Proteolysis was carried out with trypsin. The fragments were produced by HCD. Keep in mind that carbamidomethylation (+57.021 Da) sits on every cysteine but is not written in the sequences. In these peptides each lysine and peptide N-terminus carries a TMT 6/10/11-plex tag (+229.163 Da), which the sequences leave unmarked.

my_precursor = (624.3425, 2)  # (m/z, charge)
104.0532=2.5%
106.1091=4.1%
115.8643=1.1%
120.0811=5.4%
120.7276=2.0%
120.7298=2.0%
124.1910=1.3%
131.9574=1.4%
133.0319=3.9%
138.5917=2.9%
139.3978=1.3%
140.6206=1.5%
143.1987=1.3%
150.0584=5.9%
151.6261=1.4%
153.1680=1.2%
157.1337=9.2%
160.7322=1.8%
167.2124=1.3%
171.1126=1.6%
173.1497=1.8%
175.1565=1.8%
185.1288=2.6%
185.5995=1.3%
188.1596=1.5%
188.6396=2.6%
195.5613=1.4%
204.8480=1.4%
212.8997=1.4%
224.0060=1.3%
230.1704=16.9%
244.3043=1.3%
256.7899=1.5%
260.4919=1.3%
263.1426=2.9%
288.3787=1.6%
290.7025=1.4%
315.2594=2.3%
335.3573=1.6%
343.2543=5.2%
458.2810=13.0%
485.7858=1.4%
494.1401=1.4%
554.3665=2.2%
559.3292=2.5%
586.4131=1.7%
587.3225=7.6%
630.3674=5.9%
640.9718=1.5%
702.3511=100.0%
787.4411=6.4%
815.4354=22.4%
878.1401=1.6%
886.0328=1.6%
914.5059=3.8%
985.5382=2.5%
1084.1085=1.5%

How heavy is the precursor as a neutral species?
1246.670 Da, the result of (m/z minus 1.00728) times 2.

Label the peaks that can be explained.
104.0532 is imm(M); 150.0584 is y1; 157.1337 is int AL-CO; 171.1126 is int VA; 185.1288 is int AL; 230.1704 is cleaved tag; 263.1426 is y2; 315.2594 is a1; 343.2543 is b1; 458.2810 is b2; 559.3292 is a3; 587.3225 is b3; 702.3511 is b4; 787.4411 is a5; 815.4354 is b5; 914.5059 is b6; 985.5382 is b7

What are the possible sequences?
LDEDIVALM
Estimated confidence: confident, 99%

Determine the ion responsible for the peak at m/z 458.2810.
The ion at m/z 458.2810 is b2, corresponding to the first 2 residues (LD), charge 1+.

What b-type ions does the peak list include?
b1, b2, b3, b4, b5, b6 and b7.

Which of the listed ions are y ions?
y1 and y2.

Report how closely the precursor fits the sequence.
Calculated m/z: 624.3414; error: +1.8 ppm.